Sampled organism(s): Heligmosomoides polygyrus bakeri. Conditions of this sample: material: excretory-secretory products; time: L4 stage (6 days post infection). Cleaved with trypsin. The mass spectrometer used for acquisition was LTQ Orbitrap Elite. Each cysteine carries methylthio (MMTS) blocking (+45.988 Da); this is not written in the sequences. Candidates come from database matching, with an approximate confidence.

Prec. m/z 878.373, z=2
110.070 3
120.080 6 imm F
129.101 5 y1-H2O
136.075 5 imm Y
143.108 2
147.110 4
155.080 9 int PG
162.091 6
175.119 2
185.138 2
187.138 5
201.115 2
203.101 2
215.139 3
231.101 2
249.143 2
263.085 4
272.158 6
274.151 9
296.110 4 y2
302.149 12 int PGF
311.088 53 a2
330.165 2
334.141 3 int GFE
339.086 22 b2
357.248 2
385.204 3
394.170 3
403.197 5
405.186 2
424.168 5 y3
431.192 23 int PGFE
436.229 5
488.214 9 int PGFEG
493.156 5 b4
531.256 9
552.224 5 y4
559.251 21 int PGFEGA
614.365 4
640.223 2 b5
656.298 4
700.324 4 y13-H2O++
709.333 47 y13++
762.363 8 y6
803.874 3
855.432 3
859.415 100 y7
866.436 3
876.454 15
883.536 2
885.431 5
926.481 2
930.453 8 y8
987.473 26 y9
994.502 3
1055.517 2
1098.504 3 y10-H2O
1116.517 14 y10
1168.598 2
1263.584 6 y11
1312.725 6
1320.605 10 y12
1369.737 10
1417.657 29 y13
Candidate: [+26.0157]-CYPGFEGAPPLQQCK (prob. 0.70)
Neutral mass: 1754.731 Da